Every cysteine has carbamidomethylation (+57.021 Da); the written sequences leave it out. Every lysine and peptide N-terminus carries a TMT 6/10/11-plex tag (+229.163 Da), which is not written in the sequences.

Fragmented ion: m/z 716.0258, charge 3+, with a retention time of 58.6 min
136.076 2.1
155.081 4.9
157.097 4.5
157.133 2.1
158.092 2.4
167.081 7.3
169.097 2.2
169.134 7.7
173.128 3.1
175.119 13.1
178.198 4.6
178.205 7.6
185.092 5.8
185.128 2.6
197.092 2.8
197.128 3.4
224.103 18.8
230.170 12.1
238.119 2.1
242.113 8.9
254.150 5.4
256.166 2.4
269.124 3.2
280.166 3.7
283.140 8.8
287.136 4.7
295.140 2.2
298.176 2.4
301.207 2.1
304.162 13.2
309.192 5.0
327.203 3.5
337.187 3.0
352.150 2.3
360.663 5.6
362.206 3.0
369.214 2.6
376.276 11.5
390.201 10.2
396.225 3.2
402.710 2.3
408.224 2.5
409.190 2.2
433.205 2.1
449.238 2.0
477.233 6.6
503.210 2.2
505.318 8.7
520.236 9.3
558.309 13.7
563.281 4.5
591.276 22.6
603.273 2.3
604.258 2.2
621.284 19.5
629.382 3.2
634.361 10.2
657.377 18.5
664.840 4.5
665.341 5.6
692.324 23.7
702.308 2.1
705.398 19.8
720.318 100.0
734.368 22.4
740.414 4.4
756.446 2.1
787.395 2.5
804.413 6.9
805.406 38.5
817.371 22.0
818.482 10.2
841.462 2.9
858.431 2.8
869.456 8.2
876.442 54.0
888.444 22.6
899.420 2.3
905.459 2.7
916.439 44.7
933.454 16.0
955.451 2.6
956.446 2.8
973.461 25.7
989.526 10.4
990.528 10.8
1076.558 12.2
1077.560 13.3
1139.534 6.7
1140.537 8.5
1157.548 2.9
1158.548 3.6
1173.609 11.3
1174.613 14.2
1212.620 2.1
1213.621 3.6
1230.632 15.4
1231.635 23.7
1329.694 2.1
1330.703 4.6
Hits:
1) CSNEPVGPSIAALTSEER (confidence 99%)
PTMs: only the fixed ones; Monoisotopic mass: 2145.0575 Da; Mass error: -0.9 ppm; Neutral mass: 2145.056 Da
Peak identities: 175.119 = y(1); 304.162 = y(2); 433.205 = y(3); 520.236 = y(4); 621.284 = y(5); 734.368 = y(6); 805.406 = y(7); 876.442 = y(8); 989.526 = y(9); 1076.558 = y(10); 1173.609 = y(11); 1230.632 = y(12); 1329.694 = y(13); 390.201 = b(1); 477.233 = b(2); 591.276 = b(3); 720.318 = b(4); 817.371 = b(5); 916.439 = b(6); 973.461 = b(7); 1157.548 = b(9); 158.092 = y(1)-NH3; 287.136 = y(2)-NH3; 503.210 = y(4)-NH3; 603.273 = y(5)-H2O; 604.258 = y(5)-NH3; 787.395 = y(7)-H2O; 858.431 = y(8)-H2O; 1212.620 = y(12)-H2O; 702.308 = b(4)-H2O; 899.420 = b(6)-NH3; 955.451 = b(7)-H2O; 1139.534 = b(9)-H2O; 362.206 = a(1); 449.238 = a(2); 563.281 = a(3); 692.324 = a(4); 888.444 = a(6); 155.081 = int. GP; 157.097 = int. VG; 157.133 = int. IA-CO; 167.081 = int. PS-H2O; 169.134 = int. PV-CO; 185.092 = int. PS; 185.128 = int. IA; 197.128 = int. PV; 224.103 = int. GPS-H2O; 242.113 = int. GPS; 254.150 = int. PVG; 256.166 = int. IAA; 280.166 = int. PSI-H2O; 298.176 = int. PSI; 369.214 = int. PSIA; 230.170 = tag ion; 956.446 = b(7)-H2O isotope; 990.528 = y(9) isotope; 1077.560 = y(10) isotope; 1140.537 = b(9)-H2O isotope; 1158.548 = b(9) isotope; 1174.613 = y(11) isotope

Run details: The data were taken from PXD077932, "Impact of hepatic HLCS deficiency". Material from Mus musculus was analysed. The protease used was trypsin. These are HCD spectra acquired on Orbitrap Fusion Lumos.